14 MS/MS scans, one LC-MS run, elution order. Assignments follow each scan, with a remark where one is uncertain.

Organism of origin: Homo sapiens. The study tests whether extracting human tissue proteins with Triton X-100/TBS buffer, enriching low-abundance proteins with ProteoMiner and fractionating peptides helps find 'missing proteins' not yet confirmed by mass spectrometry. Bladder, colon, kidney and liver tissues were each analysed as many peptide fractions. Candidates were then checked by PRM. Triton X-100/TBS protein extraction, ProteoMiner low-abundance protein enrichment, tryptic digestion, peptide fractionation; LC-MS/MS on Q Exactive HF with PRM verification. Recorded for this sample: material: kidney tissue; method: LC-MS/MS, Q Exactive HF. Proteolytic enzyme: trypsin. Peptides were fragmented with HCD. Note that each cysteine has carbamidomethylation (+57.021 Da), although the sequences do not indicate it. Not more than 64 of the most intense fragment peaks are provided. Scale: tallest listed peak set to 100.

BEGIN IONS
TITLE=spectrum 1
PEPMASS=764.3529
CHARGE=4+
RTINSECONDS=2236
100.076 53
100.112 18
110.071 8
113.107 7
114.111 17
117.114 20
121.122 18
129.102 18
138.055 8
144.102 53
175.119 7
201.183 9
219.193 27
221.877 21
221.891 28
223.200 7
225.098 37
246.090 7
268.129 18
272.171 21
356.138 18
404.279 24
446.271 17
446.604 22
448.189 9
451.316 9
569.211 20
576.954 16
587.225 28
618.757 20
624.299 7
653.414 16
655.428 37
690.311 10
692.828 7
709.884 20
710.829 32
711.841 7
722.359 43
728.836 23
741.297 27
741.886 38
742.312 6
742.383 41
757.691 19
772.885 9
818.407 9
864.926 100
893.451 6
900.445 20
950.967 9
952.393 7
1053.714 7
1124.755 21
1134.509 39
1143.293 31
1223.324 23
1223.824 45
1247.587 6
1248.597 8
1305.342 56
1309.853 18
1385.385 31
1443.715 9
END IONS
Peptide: SHMSGSPGPGGSNTAPSTPVIGGSDKPGMEEK picked at isotope +1 70% / SHMSGSPGPGGSN[+0.9840]TAPSTPVIGGSDKPGMEEK 20%
Protein: Extended synaptotagmin-2 (ESYT2, A0FGR8)
Peak assignments under the best match: 690.311 y(6); 818.407 y(7); 1134.509 y(11); 1247.587 y(12); 624.299 y(12) 2+; 1443.715 y(14); 722.359 y(14) 2+; 772.885 y(15) 2+; 864.926 y(17) 2+; 576.954 y(17) 3+; 900.445 y(18) 2+; 950.967 y(19) 2+; 225.098 b(2); 356.138 b(3); 587.225 b(6); 741.297 b(8); 448.189 b(10) 2+; 952.393 b(11); 129.102 y(1)-H2O; 569.211 b(6)-H2O; 618.757 b(14)-H2O 2+; 110.071 imm. H; 1248.597 y(12) isotope

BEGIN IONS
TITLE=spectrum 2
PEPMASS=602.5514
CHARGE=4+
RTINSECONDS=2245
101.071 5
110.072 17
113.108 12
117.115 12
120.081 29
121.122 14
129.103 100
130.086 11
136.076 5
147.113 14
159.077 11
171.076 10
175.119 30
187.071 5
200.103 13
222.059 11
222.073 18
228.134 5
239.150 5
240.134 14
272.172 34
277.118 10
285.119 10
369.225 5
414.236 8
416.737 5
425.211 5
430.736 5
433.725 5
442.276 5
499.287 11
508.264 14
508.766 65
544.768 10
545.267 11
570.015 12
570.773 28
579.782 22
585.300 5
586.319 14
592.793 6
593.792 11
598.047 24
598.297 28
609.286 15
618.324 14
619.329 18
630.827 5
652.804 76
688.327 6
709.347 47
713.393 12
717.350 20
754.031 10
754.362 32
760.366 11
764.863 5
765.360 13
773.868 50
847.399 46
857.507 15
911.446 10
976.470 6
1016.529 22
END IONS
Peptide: KQAQEKFELSENCSERPGLR picked at isotope +1 90%
Elemental formula: C100H164N32O35S | Theoretical neutral mass: 2405.1758 Da | Matched intensity: 41% | Cleavages seen: 10 of 19 | Protein: Dynactin subunit 1 (DCTN1, Q14203)
Peak assignments: 175.119 y(1); 442.276 y(4); 544.768 y(9) 2+; 609.286 y(10) 2+; 652.804 y(11) 2+; 709.347 y(12) 2+; 773.868 y(13) 2+; 847.399 y(14) 2+; 911.446 y(15) 2+; 717.350 y(18) 3+; 585.300 b(5); 713.393 b(6); 430.736 b(7) 2+; 764.863 y(13)-H2O 2+; 765.360 y(13)-NH3 2+; 239.150 b(2)-H2O; 240.134 b(2)-NH3; 598.047 prec-NH3 4+; 101.071 imm. Q; 120.081 imm. F; 545.267 y(9) 2+ isotope; 598.297 prec-NH3 4+ isotope

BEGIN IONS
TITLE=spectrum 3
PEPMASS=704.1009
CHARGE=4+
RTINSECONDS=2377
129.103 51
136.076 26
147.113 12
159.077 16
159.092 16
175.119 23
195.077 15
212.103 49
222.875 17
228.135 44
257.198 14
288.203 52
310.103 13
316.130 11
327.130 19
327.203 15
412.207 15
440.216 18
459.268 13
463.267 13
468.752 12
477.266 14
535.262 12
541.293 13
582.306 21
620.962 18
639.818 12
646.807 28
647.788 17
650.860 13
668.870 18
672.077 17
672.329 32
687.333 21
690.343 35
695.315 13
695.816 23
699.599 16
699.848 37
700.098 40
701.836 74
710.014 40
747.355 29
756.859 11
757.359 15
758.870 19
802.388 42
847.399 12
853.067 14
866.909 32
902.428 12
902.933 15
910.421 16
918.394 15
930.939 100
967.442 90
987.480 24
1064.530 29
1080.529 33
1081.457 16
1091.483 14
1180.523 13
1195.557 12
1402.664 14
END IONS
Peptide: KKWENPGLGAESHTDSLRN[+0.9840]SSTEIR 99%
Elemental formula: C118H189N37O43 | Theoretical neutral mass: 2812.3740 Da | Precursor mass error: +0.2 ppm | Matched intensity: 55% | Cleavages seen: 14 of 24 | Protein: LIM domain and actin-binding protein 1 (LIMA1, Q9UHB6)
Peak assignments: 175.119 y(1); 288.203 y(2); 582.306 y(10) 2+; 639.818 y(11) 2+; 690.343 y(12) 2+; 758.870 y(13) 2+; 802.388 y(14) 2+; 535.262 y(14) 3+; 866.909 y(15) 2+; 902.428 y(16) 2+; 930.939 y(17) 2+; 620.962 y(17) 3+; 987.480 y(18) 2+; 710.014 y(20) 3+; 853.067 y(23) 3+; 672.077 y(24) 4+; 257.198 b(2); 129.103 b(2) 2+; 477.266 b(8) 2+; 541.293 b(10) 2+; 412.207 b(7)-NH3 2+; 468.752 b(8)-NH3 2+; 699.599 prec-H2O 4+; 699.848 prec-NH3 4+; 212.103 NP internal; 228.135 GLG internal; 316.130 WE internal; 159.092 imm. W; 672.329 y(24) 4+ isotope; 700.098 prec-NH3 4+ isotope; 902.933 y(16) 2+ isotope

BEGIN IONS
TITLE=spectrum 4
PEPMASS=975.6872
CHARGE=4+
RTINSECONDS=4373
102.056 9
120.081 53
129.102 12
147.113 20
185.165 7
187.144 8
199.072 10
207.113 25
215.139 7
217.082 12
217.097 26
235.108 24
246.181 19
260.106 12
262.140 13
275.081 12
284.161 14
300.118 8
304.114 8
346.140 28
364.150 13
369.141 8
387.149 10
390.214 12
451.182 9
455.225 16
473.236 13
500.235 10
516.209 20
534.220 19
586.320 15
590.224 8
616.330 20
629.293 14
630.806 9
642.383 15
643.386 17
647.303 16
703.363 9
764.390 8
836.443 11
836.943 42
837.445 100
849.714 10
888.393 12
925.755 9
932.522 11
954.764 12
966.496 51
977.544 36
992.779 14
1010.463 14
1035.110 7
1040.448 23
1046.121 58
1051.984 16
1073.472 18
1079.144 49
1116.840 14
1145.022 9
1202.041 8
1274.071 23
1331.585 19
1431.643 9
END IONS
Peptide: FSESTIVCNSLDGSNWGQEQREDHLCFSPGSEVK 99%
Elemental formula: C164H247N47O60S2 | Theoretical neutral mass: 3898.7163 Da | Precursor mass error: +0.9 ppm | Matched intensity: 56% | Cleavages seen: 20 of 33 | Protein: Galectin-2 (LGALS2, P05162)
Peak assignments: 147.113 y(1); 246.181 y(2); 616.330 y(6); 703.363 y(7); 1010.463 y(9); 630.806 y(11) 2+; 1051.984 y(18) 2+; 1145.022 y(19) 2+; 1202.041 y(20) 2+; 1274.071 y(22) 2+; 849.714 y(22) 3+; 1331.585 y(23) 2+; 925.755 y(24) 3+; 1431.643 y(25) 2+; 954.764 y(25) 3+; 992.779 y(26) 3+; 1046.121 y(27) 3+; 1079.144 y(28) 3+; 1116.840 y(29) 3+; 235.108 b(2); 364.150 b(3); 451.182 b(4); 764.390 b(7); 129.102 y(1)-H2O; 217.097 b(2)-H2O; 346.140 b(3)-H2O; 534.220 b(5)-H2O; 647.303 b(6)-H2O; 207.113 a(2); 187.144 TI-CO internal; 199.072 SE-H2O internal; 215.139 TI internal; 217.082 SE internal; 260.106 VC internal; 275.081 CN internal; 304.114 SES internal; 102.056 imm. E; 120.081 imm. F

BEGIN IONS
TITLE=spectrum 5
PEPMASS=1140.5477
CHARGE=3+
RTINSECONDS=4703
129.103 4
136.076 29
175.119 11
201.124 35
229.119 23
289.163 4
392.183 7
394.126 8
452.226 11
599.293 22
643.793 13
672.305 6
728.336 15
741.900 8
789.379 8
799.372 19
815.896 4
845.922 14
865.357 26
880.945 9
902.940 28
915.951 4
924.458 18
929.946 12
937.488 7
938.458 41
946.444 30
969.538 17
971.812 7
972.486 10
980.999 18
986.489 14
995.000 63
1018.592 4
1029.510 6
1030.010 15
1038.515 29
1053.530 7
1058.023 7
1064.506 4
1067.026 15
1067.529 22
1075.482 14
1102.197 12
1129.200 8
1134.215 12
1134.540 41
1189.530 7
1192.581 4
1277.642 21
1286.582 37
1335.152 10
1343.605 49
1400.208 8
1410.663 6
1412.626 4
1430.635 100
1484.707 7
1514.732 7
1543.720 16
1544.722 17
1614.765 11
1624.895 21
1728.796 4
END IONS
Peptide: DLYDDKDGLRKEELNAISGPNEFAEFYNR picked at isotope +1 90%
Elemental formula: C150H224N40O52 | Theoretical neutral mass: 3417.6113 Da | Matched intensity: 83% | Cleavages seen: 21 of 28 | Protein: Splicing factor 3A subunit 3 (SF3A3, Q12874)
Peak assignments: 175.119 y(1); 289.163 y(2); 452.226 y(3); 599.293 y(4); 728.336 y(5); 799.372 y(6); 946.444 y(7); 1075.482 y(8); 1189.530 y(9); 1286.582 y(10); 643.793 y(10) 2+; 1343.605 y(11); 672.305 y(11) 2+; 1430.635 y(12); 1543.720 y(13); 1614.765 y(14); 1728.796 y(15); 1192.581 y(20) 2+; 1277.642 y(22) 2+; 1335.152 y(23) 2+; 229.119 b(2); 392.183 b(3); 865.357 b(7); 789.379 b(13) 2+; 845.922 b(14) 2+; 902.940 b(15) 2+; 938.458 b(16) 2+; 995.000 b(17) 2+; 1038.515 b(18) 2+; 1067.026 b(19) 2+; 1410.663 b(25) 2+; 1412.626 y(12)-H2O; 929.946 b(16)-NH3 2+; 986.489 b(17)-NH3 2+; 1029.510 b(18)-H2O 2+; 1030.010 b(18)-NH3 2+; 1058.023 b(19)-H2O 2+; 201.124 a(2); 1134.215 prec-H2O 3+; 1134.540 prec-NH3 3+; 394.126 YDD internal; 136.076 imm. Y; 1067.529 b(19) 2+ isotope; 1544.722 y(13) isotope

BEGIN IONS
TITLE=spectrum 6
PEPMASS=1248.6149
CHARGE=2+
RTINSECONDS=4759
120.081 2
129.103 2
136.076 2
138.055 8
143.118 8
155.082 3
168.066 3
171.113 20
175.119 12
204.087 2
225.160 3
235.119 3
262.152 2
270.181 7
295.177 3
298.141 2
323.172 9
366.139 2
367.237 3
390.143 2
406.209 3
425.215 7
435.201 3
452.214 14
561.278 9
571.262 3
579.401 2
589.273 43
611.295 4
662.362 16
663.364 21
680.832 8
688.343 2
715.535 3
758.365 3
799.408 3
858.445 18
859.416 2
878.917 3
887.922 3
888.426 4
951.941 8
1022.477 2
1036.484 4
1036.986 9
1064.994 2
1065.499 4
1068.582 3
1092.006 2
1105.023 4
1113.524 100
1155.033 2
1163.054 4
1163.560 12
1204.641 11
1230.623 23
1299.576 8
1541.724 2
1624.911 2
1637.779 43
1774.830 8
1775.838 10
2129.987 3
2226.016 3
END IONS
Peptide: AVVPGPAEHPLQYNYTFWYSR picked at isotope +1 90%
Elemental formula: C119H163N29O31 | Theoretical neutral mass: 2494.2070 Da | Matched intensity: 73% | Cleavages seen: 15 of 20 | Protein: Eukaryotic translation initiation factor 4E type 2 (EIF4E2, O60573)
Peak assignments: 175.119 y(1); 262.152 y(2); 425.215 y(3); 611.295 y(4); 758.365 y(5); 859.416 y(6); 1022.477 y(7); 1299.576 y(9); 1637.779 y(12); 1774.830 y(13); 887.922 y(13) 2+; 1036.484 y(16) 2+; 1064.994 y(17) 2+; 2226.016 y(18); 1113.524 y(18) 2+; 1163.054 y(19) 2+; 171.113 b(2); 270.181 b(3); 367.237 b(4); 858.445 b(9); 1068.582 b(11); 878.917 y(13)-H2O 2+; 1105.023 y(18)-NH3 2+; 143.118 a(2); 155.082 PG internal; 235.119 HP internal; 298.141 PAE internal; 323.172 PGPA internal; 435.201 TFW internal; 452.214 PGPAE internal; 589.273 PGPAEH internal; 120.081 imm. F; 136.076 imm. Y; 888.426 y(13) 2+ isotope; 1036.986 y(16) 2+ isotope; 1065.499 y(17) 2+ isotope; 1163.560 y(19) 2+ isotope; 1775.838 y(13) isotope

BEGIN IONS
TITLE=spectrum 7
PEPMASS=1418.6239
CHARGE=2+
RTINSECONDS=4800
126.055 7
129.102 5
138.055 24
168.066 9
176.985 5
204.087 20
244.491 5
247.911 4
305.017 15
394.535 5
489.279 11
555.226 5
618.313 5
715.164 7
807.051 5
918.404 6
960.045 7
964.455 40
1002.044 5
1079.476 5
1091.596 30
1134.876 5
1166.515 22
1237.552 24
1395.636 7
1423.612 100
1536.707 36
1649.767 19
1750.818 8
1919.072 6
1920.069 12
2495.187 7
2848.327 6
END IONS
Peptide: MMSTESANSFTLIGEASDGGTMENLSR 90%
Elemental formula: C114H186N32O46S3 | Theoretical neutral mass: 2835.2361 Da | Precursor mass error: -1.0 ppm | Matched intensity: 58% | Cleavages seen: 10 of 26 | Protein: Beclin-1 (BECN1, Q14457)
Peak assignments: 489.279 y(4); 618.313 y(5); 964.455 y(9); 1079.476 y(10); 1166.515 y(11); 1237.552 y(12); 1423.612 y(14); 1536.707 y(15); 1649.767 y(16); 1750.818 y(17); 1395.636 b(13)-H2O

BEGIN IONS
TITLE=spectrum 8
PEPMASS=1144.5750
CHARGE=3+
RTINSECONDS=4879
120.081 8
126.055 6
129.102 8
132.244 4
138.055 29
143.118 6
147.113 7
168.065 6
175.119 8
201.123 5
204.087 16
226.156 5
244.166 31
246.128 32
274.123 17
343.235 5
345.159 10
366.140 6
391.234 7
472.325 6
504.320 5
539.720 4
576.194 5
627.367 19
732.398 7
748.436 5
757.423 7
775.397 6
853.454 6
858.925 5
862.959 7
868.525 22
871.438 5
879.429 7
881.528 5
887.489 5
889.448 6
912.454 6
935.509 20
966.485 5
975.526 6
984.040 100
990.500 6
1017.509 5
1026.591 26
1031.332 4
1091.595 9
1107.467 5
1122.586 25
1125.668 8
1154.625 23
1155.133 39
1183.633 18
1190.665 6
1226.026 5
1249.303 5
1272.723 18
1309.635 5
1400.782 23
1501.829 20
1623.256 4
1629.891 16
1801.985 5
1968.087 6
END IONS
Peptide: CLAGTSFSENGPPFPPPVINNLPLHSSNGSVPK 90%
Elemental formula: C153H235N41O47S | Theoretical neutral mass: 3430.6980 Da | Precursor mass error: +1.5 ppm | Matched intensity: 47% | Cleavages seen: 11 of 32 | Protein: Cingulin-like protein 1 (CGNL1, Q0VF96)
Peak assignments: 147.113 y(1); 244.166 y(2); 343.235 y(3); 775.397 y(8); 912.454 y(9); 1122.586 y(11); 935.509 y(18) 2+; 984.040 y(19) 2+; 1154.625 y(22) 2+; 274.123 b(2); 345.159 b(3); 129.102 y(1)-H2O; 226.156 y(2)-H2O; 975.526 y(19)-NH3 2+; 246.128 a(2); 391.234 PPPV internal; 504.320 PPPVI internal; 120.081 imm. F; 1155.133 y(22) 2+ isotope
Probable second peptide in the scan: AVIGM[+15.9949]TAGATGAFVGTPAEVALIR (2+), giving 175.119 y(1); 472.325 y(4); 868.525 y(8); 889.448 b(10); 1017.509 b(12); 1026.591 y(10); 1125.668 y(11); 1400.782 y(14); 1629.891 y(17); 1801.985 y(19)

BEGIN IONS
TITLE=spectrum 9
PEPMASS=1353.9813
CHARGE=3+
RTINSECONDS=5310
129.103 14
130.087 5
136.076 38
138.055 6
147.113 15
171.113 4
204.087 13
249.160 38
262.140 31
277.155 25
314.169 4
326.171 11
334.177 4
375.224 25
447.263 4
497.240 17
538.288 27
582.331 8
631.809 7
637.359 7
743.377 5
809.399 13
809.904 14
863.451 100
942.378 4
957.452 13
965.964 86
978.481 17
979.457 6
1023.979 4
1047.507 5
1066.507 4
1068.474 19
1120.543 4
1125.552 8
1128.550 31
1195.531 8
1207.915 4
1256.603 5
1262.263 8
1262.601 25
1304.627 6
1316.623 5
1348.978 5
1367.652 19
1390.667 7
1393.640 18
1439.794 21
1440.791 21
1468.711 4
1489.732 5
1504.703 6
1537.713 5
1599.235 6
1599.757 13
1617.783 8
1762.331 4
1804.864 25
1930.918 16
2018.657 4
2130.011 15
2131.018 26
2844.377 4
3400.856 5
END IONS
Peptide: LYYGLSEGEAAGRPAGPDPLDPTDLNGAHFDPEVYLDK 90%
Elemental formula: C182H267N45O61 | Theoretical neutral mass: 4058.9174 Da | Precursor mass error: +1.1 ppm | Matched intensity: 75% | Cleavages seen: 17 of 37 | Protein: Vacuolar protein sorting-associated protein 51 homolog (VPS51, Q9UID3)
Peak assignments: 147.113 y(1); 262.140 y(2); 375.224 y(3); 538.288 y(4); 637.359 y(5); 863.451 y(7); 978.481 y(8); 1125.552 y(9); 1262.601 y(10); 631.809 y(10) 2+; 1390.667 y(12); 1504.703 y(13); 1617.783 y(14); 809.399 y(14) 2+; 1930.918 y(17); 965.964 y(17) 2+; 1128.550 y(20) 2+; 277.155 b(2); 497.240 b(4); 1367.652 b(13); 1804.864 b(18); 2130.011 b(21); 1599.235 b(31) 2+; 129.103 y(1)-H2O; 130.087 y(1)-NH3; 1316.623 y(11)-NH3; 957.452 y(17)-NH3 2+; 249.160 a(2); 171.113 GL internal; 326.171 DPL internal; 334.177 YGL internal; 136.076 imm. Y; 809.904 y(14) 2+ isotope; 2131.018 b(21) isotope

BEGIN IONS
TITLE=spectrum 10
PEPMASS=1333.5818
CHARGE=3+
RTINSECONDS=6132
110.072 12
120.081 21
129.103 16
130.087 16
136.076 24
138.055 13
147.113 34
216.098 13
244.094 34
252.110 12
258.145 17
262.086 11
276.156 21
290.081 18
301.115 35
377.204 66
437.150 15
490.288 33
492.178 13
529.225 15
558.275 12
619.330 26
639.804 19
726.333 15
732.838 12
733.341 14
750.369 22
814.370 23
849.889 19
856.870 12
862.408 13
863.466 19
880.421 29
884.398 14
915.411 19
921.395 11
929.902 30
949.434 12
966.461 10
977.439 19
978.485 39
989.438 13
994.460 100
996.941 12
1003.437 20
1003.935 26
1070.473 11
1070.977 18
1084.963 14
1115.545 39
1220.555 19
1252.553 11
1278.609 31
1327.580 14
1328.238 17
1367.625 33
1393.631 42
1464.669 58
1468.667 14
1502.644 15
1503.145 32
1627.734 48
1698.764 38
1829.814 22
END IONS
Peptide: NEGIDLTHNPEFTTCEFYMAYADYHDLMEITEK picked at isotope +1 90%
Elemental formula: C176H253N41O60S3 | Theoretical neutral mass: 3996.7169 Da | Matched intensity: 93% | Cleavages seen: 24 of 32 | Protein: Lysine--tRNA ligase (KARS1, Q15046)
Peak assignments: 147.113 y(1); 276.156 y(2); 377.204 y(3); 490.288 y(4); 619.330 y(5); 750.369 y(6); 978.485 y(8); 1115.545 y(9); 558.275 y(9) 2+; 1278.609 y(10); 639.804 y(10) 2+; 1393.631 y(11); 1464.669 y(12); 732.838 y(12) 2+; 1627.734 y(13); 814.370 y(13) 2+; 1698.764 y(14); 849.889 y(14) 2+; 1829.814 y(15); 915.411 y(15) 2+; 996.941 y(16) 2+; 1070.473 y(17) 2+; 1502.644 y(24) 2+; 244.094 b(2); 301.115 b(3); 529.225 b(5); 880.421 b(8); 994.460 b(9); 1220.555 b(11); 1367.625 b(12); 1468.667 b(13); 929.902 b(16) 2+; 1003.437 b(17) 2+; 1084.963 b(18) 2+; 129.103 y(1)-H2O; 130.087 y(1)-NH3; 258.145 y(2)-H2O; 733.341 y(6)-NH3; 726.333 b(7)-NH3; 862.408 b(8)-H2O; 977.439 b(9)-NH3; 856.870 b(15)-NH3 2+; 921.395 b(16)-NH3 2+; 216.098 a(2); 966.461 a(9); 1327.580 prec-NH3 3+; 252.110 HN internal; 262.086 TC internal; 290.081 CE internal; 437.150 CEF internal; 492.178 TTCE internal; 110.072 imm. H; 120.081 imm. F; 136.076 imm. Y; 1003.935 b(17) 2+ isotope; 1070.977 y(17) 2+ isotope; 1503.145 y(24) 2+ isotope

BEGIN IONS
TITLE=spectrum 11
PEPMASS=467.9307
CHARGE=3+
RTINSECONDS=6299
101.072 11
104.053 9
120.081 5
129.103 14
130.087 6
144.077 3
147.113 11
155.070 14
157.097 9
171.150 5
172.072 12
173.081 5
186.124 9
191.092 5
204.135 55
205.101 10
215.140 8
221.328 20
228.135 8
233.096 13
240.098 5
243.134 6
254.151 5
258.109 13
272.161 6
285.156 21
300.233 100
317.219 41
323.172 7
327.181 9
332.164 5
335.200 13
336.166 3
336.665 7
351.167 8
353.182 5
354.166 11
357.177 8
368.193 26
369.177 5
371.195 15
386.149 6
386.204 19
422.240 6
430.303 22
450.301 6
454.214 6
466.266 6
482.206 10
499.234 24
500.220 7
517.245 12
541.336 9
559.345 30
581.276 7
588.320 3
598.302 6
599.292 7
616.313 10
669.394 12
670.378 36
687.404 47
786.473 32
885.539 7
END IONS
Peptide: NGLTMVVQELLGK 99%
Elemental formula: C61H108N16O19S | Theoretical neutral mass: 1400.7697 Da | Precursor mass error: +0.4 ppm | Matched intensity: 71% | Cleavages seen: 11 of 12 | Protein: Serine/threonine-protein phosphatase 6 regulatory ankyrin repeat subunit A (ANKRD28, O15084)
Peak assignments: 147.113 y(1); 204.135 y(2); 317.219 y(3); 430.303 y(4); 559.345 y(5); 687.404 y(6); 786.473 y(7); 885.539 y(8); 172.072 b(2); 285.156 b(3); 386.204 b(4); 517.245 b(5); 616.313 b(6); 129.103 y(1)-H2O; 130.087 y(1)-NH3; 186.124 y(2)-H2O; 541.336 y(5)-H2O; 669.394 y(6)-H2O; 670.378 y(6)-NH3; 335.200 y(6)-H2O 2+; 368.193 b(4)-H2O; 369.177 b(4)-NH3; 499.234 b(5)-H2O; 500.220 b(5)-NH3; 598.302 b(6)-H2O; 599.292 b(6)-NH3; 144.077 a(2); 588.320 a(6); 205.101 TM-CO internal; 215.140 LT internal; 228.135 VQ internal; 233.096 TM internal; 240.098 QE-H2O internal; 243.134 EL internal; 254.151 GLT-H2O internal; 258.109 QE internal; 272.161 GLT internal; 332.164 TMV internal; 353.182 QEL-H2O internal; 357.177 VQE internal; 371.195 QEL internal; 101.072 imm. Q; 104.053 imm. M

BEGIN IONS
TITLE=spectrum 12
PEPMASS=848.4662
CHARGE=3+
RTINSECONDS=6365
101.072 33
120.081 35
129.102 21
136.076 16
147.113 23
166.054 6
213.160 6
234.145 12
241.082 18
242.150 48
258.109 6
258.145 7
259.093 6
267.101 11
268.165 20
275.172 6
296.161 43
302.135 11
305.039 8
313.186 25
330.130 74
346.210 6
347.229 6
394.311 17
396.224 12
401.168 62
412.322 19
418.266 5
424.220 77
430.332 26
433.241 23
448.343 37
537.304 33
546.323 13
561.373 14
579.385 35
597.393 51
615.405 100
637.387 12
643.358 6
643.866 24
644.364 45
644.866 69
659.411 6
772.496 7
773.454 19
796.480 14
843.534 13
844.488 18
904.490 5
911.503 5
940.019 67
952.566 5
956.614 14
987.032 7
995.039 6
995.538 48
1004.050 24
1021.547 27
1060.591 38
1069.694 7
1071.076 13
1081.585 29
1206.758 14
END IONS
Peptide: [-17.0265]-QALQLQGDDANSLHLLALLLSAQK 99%
Elemental formula: C112H187N31O36 | Theoretical neutral mass: 2542.3755 Da | Precursor mass error: +0.5 ppm | Matched intensity: 40% | Cleavages seen: 17 of 23 | Protein: Tetratricopeptide repeat protein 7B (TTC7B, Q86TV6)
Peak assignments: 147.113 y(1); 275.172 y(2); 346.210 y(3); 433.241 y(4); 546.323 y(5); 659.411 y(6); 772.496 y(7); 843.534 y(8); 956.614 y(9); 1069.694 y(10); 1206.758 y(11); 796.480 y(15) 2+; 911.503 y(17) 2+; 940.019 y(18) 2+; 1004.050 y(19) 2+; 1060.591 y(20) 2+; 296.161 b(3); 424.220 b(4); 537.304 b(5); 129.102 y(1)-H2O; 258.145 y(2)-NH3; 995.039 y(19)-H2O 2+; 995.538 y(19)-NH3 2+; 268.165 a(3); 396.224 a(4); 313.186 ALQ internal; 101.072 imm. Q

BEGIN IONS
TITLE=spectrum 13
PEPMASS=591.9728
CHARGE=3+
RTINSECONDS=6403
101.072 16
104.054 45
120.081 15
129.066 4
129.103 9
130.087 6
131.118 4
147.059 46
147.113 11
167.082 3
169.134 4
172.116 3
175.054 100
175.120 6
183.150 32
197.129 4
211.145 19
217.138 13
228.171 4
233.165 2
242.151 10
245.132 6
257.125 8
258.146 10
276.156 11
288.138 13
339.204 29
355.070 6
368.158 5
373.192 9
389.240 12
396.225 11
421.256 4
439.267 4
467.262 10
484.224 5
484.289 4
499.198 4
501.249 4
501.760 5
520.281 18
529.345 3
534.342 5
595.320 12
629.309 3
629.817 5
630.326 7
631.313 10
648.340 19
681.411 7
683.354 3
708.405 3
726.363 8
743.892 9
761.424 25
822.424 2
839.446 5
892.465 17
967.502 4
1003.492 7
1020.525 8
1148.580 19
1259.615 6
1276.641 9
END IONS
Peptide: [+43.0058]-MLPLQGAQMLQMLEK 99%
Elemental formula: C76H132N20O22S3 | Theoretical neutral mass: 1772.8987 Da | Precursor mass error: -1.2 ppm | Matched intensity: 84% | Cleavages seen: 13 of 14 | Protein: Glycine N-acyltransferase (GLYAT, Q6IB77)
Peak assignments: 147.113 y(1); 276.156 y(2); 389.240 y(3); 520.281 y(4); 648.340 y(5); 761.424 y(6); 892.465 y(7); 1020.525 y(8); 1148.580 y(10); 1276.641 y(11); 743.892 y(13) 2+; 175.054 b(1); 288.138 b(2); 683.354 b(6); 129.103 y(1)-H2O; 130.087 y(1)-NH3; 258.146 y(2)-H2O; 630.326 y(5)-H2O; 631.313 y(5)-NH3; 1003.492 y(8)-NH3; 501.760 y(8)-H2O 2+; 1259.615 y(11)-NH3; 629.817 y(11)-H2O 2+; 147.059 a(1); 129.066 GA internal; 183.150 LP-CO internal; 211.145 LP internal; 217.138 ML-CO internal; 242.151 LQ internal; 245.132 ML internal; 257.125 QGA internal; 339.204 PLQ internal; 373.192 QML internal; 396.225 PLQG internal; 467.262 PLQGA internal; 501.249 QMLQ internal; 595.320 PLQGAQ internal; 101.072 imm. Q; 104.054 imm. M

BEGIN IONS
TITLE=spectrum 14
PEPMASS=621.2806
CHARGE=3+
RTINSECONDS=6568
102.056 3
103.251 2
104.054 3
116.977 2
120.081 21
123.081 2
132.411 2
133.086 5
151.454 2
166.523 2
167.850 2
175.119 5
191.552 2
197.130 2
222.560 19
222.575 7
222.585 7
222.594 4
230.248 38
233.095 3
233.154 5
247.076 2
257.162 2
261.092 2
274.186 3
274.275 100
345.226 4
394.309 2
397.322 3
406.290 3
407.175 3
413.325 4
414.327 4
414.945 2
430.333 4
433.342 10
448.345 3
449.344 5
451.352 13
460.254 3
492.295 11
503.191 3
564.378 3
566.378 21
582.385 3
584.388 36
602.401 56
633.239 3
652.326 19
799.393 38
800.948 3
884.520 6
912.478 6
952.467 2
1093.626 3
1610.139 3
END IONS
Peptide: MEGNAEESTLFCFAVR picked at isotope +1 90%
Elemental formula: C79H121N21O27S2 | Theoretical neutral mass: 1859.8182 Da | Matched intensity: 23% | Cleavages seen: 9 of 15 | Protein: Clathrin heavy chain 1 (CLTC, Q00610)
Peak assignments: 175.119 y(1); 274.186 y(2); 345.226 y(3); 492.295 y(4); 652.326 y(5); 799.393 y(6); 912.478 y(7); 261.092 b(2); 503.191 b(5); 257.162 y(2)-NH3; 233.095 a(2); 102.056 imm. E; 104.054 imm. M; 120.081 imm. F